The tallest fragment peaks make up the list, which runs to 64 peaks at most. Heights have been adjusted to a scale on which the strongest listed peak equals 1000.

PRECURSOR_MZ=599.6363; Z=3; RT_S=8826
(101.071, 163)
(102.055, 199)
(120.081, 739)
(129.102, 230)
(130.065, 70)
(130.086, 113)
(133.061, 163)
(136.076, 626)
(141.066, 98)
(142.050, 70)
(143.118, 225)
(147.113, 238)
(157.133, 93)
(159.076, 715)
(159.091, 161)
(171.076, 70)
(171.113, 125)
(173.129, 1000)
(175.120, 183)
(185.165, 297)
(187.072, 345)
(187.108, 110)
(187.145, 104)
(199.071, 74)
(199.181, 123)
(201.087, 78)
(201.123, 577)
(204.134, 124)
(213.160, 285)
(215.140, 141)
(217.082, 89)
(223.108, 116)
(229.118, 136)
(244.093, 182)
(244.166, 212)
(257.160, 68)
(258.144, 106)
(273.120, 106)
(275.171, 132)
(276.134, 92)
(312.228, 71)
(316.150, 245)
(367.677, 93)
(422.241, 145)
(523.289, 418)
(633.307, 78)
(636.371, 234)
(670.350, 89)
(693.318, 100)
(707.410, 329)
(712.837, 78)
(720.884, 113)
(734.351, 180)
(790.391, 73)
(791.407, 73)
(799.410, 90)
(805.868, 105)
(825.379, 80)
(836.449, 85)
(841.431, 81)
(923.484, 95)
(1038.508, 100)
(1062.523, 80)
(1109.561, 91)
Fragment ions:
ion	m/z
y1	147.113
y2	275.171
y3	422.241
y4	523.289
y5	636.371
y6	707.410
y7	836.449
y8	923.484
y9	1038.508
b2	201.123
b3	316.150
y1-H2O	129.102
y1-NH3	130.086
y2-H2O	257.160
y2-NH3	258.144
a2	173.129
SA-H2O internal	141.066
SA internal	159.076
AD internal	187.072
IT-CO internal	187.145
SE-H2O internal	199.071
EA internal	201.087
IT internal	215.140
SE internal	217.082
ID internal	229.118
FQ internal	276.134
imm Q	101.071
imm E	102.055
imm F	120.081
Interpretation: SIDITSAADSEAITFQK - very strong, 99%
Theoretical neutral mass: 1795.8840 Da
Precursor error: +1.7 ppm
Explained intensity: 60%
Protein match: Calpain-2 catalytic subunit (CAPN2, P17655)
Position in protein: 241-257
Species: Homo sapiens
Observed mass: 1795.887 Da
Stretches of unproven order: S1-I2, I4-A8

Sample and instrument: The sample material stems from Homo sapiens. Sample details: material: colorectal tissue, microdissected cells (FFPE); clinical group: cancer. The data were collected using HCD fragmentation.